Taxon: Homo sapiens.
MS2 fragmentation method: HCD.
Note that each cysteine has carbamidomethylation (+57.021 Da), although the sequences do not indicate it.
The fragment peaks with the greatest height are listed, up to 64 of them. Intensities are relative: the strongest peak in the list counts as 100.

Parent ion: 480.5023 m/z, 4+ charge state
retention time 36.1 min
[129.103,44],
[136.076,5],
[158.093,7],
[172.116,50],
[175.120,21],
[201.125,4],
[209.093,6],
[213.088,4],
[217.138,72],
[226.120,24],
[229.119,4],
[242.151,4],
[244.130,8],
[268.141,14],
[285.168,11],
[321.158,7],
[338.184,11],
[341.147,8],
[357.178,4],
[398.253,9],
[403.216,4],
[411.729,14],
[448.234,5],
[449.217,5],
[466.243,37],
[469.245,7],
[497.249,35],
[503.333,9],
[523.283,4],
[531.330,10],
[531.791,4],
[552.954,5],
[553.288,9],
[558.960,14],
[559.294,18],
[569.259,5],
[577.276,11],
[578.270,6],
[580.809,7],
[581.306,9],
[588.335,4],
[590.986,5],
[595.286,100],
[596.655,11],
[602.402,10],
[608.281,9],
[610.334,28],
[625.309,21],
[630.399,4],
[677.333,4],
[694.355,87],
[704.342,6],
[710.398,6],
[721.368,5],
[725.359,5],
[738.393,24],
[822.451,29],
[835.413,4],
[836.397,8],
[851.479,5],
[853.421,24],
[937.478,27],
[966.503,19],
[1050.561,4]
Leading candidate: MLQRPDQLDKVEQYR
P(correct): 0.99
Mods: none; Matched intensity: 62%; Backbone bonds with an ion: 10 of 14; Taxon: Homo sapiens; Residues the ladder does not order: Q3-Q7
Peak labels: 136.076 immonium Y, 158.093 y1-17, 175.120 y1, 201.125 int(LD-28), 213.088 int(PD), 217.138 a2, 229.119 int(LD), 242.151 int(LQ), 244.130 int(DK), 285.168 int(QR), 321.158 y2-17, 338.184 y2, 341.147 int(PDQ), 357.178 int(DQL), 398.253 int(LQR), 403.216 y6-17^2, 411.729 y6^2, 448.234 y3-18, 449.217 y3-17, 466.243 y3, 469.245 y7^2, 497.249 int(QRPD), 558.960 y13^3, 559.294 y13^3 M+1, 569.259 int(PDQLD), 577.276 y4-18, 580.809 y9-18^2, 581.306 y9-17^2, 595.286 y4, 596.655 y14^3, 677.333 y5-17, 694.355 y5, 822.451 y6, 937.478 y7, 1050.561 y8